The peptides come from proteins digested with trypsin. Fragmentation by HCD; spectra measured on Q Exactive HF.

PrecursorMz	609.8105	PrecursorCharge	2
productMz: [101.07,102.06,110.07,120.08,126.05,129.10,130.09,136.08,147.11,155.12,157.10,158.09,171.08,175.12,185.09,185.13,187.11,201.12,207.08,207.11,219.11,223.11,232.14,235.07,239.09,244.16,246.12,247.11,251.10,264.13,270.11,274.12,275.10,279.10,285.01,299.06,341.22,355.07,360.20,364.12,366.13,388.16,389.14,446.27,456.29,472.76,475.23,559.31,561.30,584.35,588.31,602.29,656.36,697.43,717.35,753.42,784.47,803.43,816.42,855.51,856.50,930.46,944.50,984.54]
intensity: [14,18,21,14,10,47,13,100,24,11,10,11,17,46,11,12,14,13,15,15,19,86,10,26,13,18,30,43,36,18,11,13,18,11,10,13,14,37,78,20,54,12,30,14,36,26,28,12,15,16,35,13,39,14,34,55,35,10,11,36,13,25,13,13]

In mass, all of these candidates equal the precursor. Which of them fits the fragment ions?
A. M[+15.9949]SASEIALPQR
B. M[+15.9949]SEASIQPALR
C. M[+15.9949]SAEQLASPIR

B - M[+15.9949]SEASIQPALR.

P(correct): 99%
Marked peaks: [(175.12, "y1"), (855.51, "y8"), (456.29, "y4"), (784.47, "y7"), (235.07, "b2"), (364.12, "b3"), (102.06, "E immonium"), (171.08, "b2-CH4SO"), (584.35, "y5"), (207.08, "a2"), (697.43, "y6"), (101.07, "Q immonium"), (984.54, "y9"), (158.09, "y1-NH3")]